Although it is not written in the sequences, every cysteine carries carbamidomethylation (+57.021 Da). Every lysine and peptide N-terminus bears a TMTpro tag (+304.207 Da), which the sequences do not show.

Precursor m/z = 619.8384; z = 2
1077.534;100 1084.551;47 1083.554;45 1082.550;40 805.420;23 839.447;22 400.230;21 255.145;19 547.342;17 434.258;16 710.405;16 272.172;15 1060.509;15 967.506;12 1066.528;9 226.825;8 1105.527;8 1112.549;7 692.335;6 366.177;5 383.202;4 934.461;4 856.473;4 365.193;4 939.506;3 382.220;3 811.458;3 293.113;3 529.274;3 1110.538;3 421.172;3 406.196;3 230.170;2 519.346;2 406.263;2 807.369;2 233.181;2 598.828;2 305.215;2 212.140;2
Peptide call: EIYEQPR
Assignment confidence: 99%
Lower-ranked matches: none
Monoisotopic mass: 1237.6627 Da
Error: -0.4 ppm
Intensity explained: 39%
Bonds covered: 5 of 6
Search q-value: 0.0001
Source protein: Glutamine--fructose-6-phosphate aminotransferase [isomerizing] (glmS, Q6MHW0)
Organism: Bdellovibrio bacteriovorus
Interpreted peaks: 805.420 y6, 839.447 b4, 400.230 y3, 255.145 y2-NH3, 547.342 b2, 434.258 b1, 710.405 b3, 272.172 y2, 967.506 b5, 692.335 y5, 383.202 y3-NH3, 939.506 a5, 382.220 y3-H2O, 811.458 a4, 529.274 y4, 421.172 internal YEQ, 406.196 internal IYE, 519.346 a2, 406.263 a1, 305.215 tag ion

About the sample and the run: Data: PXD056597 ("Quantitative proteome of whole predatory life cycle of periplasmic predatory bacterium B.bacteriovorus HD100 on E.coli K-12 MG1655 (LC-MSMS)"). The specimen is from Bdellovibrio bacteriovorus HD100. Sample conditions: strain: HD100 and K-12 MG1655; material: cell pellet; genotype: wild type; medium: Ca/HEPES buffer. Cleaved with trypsin. The measurements were made on Orbitrap Fusion Lumos.